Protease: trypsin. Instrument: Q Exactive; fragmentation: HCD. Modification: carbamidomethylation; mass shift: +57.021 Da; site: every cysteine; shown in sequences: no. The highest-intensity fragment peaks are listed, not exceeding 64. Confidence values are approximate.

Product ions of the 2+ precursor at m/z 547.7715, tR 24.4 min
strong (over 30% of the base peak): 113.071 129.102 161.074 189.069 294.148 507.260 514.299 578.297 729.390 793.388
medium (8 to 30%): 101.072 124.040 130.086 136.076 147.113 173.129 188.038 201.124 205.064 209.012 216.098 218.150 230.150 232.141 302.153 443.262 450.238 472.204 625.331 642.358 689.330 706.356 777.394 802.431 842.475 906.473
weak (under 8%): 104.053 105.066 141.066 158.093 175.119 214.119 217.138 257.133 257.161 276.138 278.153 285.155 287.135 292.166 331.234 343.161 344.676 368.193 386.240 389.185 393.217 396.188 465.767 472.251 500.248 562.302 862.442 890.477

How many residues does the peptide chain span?
Residues: 11.

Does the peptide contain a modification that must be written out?
Yes, this peptide has oxidation on M10.

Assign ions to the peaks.
* 147.113 = y1
* 294.148 = y2
* 393.217 = y3
* 450.238 = y4
* 507.260 = y5
* 578.297 = y6
* 706.356 = y7
* 793.388 = y8
* 906.473 = y9
* 189.069 = b2
* 302.153 = b3
* 389.185 = b4
* 129.102 = y1-H2O
* 130.086 = y1-NH3
* 230.150 = y2-CH4SO
* 276.138 = y2-H2O
* 386.240 = y4-CH4SO
* 443.262 = y5-CH4SO
* 514.299 = y6-CH4SO
* 642.358 = y7-CH4SO
* 689.330 = y7-NH3
* 729.390 = y8-CH4SO
* 842.475 = y9-CH4SO
* 161.074 = a2
* 214.119 = internal-GGV
* 285.155 = internal-AGGV
* 287.135 = internal-SQA
* 101.072 = immonium Q
* 104.053 = immonium M

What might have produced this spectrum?
  GMISQAGGVM[Oxidation]K [high, 99%]